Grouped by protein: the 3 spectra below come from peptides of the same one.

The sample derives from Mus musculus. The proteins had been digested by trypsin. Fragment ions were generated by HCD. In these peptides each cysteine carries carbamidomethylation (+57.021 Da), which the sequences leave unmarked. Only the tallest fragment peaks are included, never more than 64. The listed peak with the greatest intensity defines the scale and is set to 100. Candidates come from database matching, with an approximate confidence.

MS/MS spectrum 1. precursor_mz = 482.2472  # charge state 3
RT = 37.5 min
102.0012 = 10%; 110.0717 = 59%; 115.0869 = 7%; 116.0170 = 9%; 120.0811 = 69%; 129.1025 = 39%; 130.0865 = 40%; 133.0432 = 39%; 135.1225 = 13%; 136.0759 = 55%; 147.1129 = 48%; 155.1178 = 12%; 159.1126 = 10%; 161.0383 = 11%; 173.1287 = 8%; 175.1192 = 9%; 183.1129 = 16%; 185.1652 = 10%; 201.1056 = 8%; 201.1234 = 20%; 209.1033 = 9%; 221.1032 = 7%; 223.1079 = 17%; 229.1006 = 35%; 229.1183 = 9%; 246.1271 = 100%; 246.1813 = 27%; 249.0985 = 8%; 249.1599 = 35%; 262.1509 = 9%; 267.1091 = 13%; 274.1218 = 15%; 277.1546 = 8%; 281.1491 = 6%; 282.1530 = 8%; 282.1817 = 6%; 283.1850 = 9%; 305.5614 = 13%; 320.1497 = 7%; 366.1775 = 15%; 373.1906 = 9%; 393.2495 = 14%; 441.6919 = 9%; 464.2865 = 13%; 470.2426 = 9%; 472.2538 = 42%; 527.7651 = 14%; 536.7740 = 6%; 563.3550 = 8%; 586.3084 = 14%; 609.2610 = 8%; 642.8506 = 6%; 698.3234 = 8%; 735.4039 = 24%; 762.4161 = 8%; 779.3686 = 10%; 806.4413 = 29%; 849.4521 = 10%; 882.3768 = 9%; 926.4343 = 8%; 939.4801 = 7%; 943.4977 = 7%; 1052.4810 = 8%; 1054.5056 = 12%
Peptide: CLVEHAGDVAFVK (prob. 99%)
Fragment annotation:
147.11 → y1+ +K
246.18 → y2+ +V
393.25 → y3+ +F
464.29 → y4+ +A
563.36 → y5+ +V
282.18 → y5++
735.40 → y7+ +GD
806.44 → y8+ +A
943.50 → y9+ +H
472.25 → y9++
536.77 → y10++ +E
586.31 → y11++ +V
642.85 → y12++ +L
274.12 → b2+ +CL
373.19 → b3+ +V
320.15 → b5++ +EH
882.38 → b8+ +AGD
441.69 → b8++
1052.48 → b10+ +VA
129.10 → y1-H2O+
130.09 → y1-NH3+
527.77 → y10-H2O++
133.04 → a1+
246.13 → a2+
201.12 → int. VE-CO
209.10 → int. HA
229.12 → int. VE
249.10 → int. EH-H2O
267.11 → int. EH
366.18 → int. VEH
110.07 → immonium H
120.08 → immonium F

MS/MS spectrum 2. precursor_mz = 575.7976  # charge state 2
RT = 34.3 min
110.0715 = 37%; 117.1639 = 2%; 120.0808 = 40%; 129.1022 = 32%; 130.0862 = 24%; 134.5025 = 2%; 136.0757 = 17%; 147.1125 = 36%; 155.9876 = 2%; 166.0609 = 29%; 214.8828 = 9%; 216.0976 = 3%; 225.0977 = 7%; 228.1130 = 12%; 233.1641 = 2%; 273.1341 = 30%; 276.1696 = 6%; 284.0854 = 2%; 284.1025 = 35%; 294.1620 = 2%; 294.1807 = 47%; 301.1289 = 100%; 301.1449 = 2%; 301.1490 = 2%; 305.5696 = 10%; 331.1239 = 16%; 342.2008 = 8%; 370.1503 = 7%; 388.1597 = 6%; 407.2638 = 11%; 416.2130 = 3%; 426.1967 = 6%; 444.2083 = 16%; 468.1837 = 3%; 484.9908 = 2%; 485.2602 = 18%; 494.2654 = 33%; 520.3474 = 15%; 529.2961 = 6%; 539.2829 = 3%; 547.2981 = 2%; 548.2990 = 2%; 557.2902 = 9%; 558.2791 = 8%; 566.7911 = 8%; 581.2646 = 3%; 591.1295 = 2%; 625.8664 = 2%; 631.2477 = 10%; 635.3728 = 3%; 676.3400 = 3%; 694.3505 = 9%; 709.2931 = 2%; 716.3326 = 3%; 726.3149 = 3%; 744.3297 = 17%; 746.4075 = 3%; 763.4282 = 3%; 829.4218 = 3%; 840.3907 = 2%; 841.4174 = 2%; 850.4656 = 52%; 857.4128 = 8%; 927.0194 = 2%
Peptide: YHSQDLLFK (prob. 99%)
Fragment annotation:
147.11 → y1+ +K
294.18 → y2+ +F
407.26 → y3+ +L
520.35 → y4+ +L
635.37 → y5+ +D
763.43 → y6+ +Q
850.47 → y7+ +S
494.27 → y8++ +H
301.13 → b2+ +YH
388.16 → b3+ +S
631.25 → b5+ +QD
744.33 → b6+ +L
857.41 → b7+ +L
129.10 → y1-H2O+
130.09 → y1-NH3+
276.17 → y2-H2O+
746.41 → y6-NH3+
485.26 → y8-H2O++
370.15 → b3-H2O+
726.31 → b6-H2O+
840.39 → b7-NH3+
273.13 → a2+
716.33 → a6+
829.42 → a7+
566.79 → parent-H2O++
216.10 → int. SQ
225.10 → int. HS
331.12 → int. SQD
342.20 → int. DLL
444.21 → int. SQDL
468.18 → int. HSQD
110.07 → immonium H
120.08 → immonium F
136.08 → immonium Y

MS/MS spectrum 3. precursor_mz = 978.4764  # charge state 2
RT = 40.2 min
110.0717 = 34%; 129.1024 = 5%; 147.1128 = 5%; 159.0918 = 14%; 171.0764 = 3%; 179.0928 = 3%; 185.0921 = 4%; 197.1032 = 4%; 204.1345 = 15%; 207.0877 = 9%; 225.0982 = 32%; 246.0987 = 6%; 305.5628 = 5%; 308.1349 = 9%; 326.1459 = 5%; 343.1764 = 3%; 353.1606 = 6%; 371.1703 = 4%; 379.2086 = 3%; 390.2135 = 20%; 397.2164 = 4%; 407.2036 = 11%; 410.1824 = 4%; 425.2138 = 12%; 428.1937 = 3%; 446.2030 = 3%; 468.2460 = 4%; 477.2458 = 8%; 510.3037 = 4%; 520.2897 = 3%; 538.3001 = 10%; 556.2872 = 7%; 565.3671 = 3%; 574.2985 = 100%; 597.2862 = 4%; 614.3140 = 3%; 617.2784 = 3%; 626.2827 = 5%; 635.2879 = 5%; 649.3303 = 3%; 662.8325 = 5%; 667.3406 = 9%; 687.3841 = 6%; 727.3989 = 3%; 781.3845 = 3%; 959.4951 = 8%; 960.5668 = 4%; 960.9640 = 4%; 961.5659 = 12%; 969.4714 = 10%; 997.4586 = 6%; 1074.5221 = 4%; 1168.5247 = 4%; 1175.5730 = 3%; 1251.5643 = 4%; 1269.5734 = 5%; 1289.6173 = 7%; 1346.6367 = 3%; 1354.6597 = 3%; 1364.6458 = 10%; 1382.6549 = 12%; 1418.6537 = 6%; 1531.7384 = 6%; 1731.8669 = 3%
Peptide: HSTVLENTDGNTLPSWGK (prob. 99%)
Fragment annotation:
147.11 → y1+ +K
204.13 → y2+ +G
390.21 → y3+ +W
477.25 → y4+ +S
574.30 → y5+ +P
687.38 → y6+ +L
959.50 → y9+ +GNT
1074.52 → y10+ +D
1175.57 → y11+ +T
1289.62 → y12+ +N
1418.65 → y13+ +E
1531.74 → y14+ +L
1731.87 → y16+ +TV
225.10 → b2+ +HS
326.15 → b3+ +T
425.21 → b4+ +V
538.30 → b5+ +L
667.34 → b6+ +E
781.38 → b7+ +N
997.46 → b9+ +TD
1168.52 → b11+ +GN
1269.57 → b12+ +T
635.29 → b12++
1382.65 → b13+ +L
129.10 → y1-H2O+
556.29 → y5-H2O+
207.09 → b2-H2O+
308.13 → b3-H2O+
407.20 → b4-H2O+
520.29 → b5-H2O+
649.33 → b6-H2O+
1251.56 → b12-H2O+
626.28 → b12-H2O++
1364.65 → b13-H2O+
197.10 → a2+
397.22 → a4+
510.30 → a5+
1354.66 → a13+
969.47 → parent-H2O++
185.09 → int. PS
353.16 → int. PSW-H2O
371.17 → int. PSW
428.19 → int. PSWG
110.07 → immonium H
159.09 → immonium W

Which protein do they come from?
Melanotransferrin (Meltf, Q9R0R1).

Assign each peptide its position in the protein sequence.
HSTVLENTDGNTLPSWGK (229-246), CLVEHAGDVAFVK (562-574), YHSQDLLFK (666-674).

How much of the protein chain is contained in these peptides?
40/738 residues (5%).